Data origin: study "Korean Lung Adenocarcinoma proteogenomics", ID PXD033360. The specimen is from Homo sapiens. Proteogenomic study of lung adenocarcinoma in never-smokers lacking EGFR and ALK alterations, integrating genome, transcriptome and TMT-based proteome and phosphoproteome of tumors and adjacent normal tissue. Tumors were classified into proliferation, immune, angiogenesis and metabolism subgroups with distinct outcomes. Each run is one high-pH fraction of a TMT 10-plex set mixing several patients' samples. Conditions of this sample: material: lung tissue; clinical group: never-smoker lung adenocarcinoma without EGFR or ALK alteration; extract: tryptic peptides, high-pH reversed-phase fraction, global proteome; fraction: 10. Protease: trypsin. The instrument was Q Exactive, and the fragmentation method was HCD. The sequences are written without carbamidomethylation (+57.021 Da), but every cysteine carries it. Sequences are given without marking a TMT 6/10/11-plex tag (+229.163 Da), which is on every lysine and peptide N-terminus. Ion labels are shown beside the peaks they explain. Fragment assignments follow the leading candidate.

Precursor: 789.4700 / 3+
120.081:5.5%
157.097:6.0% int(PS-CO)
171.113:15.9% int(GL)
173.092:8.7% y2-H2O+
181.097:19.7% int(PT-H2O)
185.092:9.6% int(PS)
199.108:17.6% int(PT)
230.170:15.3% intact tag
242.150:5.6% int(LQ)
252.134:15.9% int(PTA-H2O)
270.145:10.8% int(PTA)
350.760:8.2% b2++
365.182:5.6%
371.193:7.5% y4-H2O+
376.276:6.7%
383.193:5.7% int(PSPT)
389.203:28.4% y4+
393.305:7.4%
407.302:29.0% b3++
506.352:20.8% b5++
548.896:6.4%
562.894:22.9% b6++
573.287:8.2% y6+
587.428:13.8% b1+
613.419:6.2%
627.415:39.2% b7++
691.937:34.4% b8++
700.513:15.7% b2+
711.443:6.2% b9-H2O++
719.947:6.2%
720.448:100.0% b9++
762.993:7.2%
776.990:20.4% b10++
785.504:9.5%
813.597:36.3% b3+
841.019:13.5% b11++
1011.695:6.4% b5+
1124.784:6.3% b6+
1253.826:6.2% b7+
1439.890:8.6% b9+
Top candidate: KIIPTLEEGLQLPSPTAT 99%
Modified residues: only the fixed ones
Elemental formula: C102[13C]8H186N22[15N]2O32
Calculated mass: 2365.3874 Da
Precursor error: +0.3 ppm
Matched intensity: 90%
Cleavages seen: 12 of 17
Source protein: Heterogeneous nuclear ribonucleoprotein K (HNRNPK, P61978)
Residues: 103-120
Protein's organism: Homo sapiens
Neutral mass: 2365.388 Da
Specificity: one end was not made by the enzyme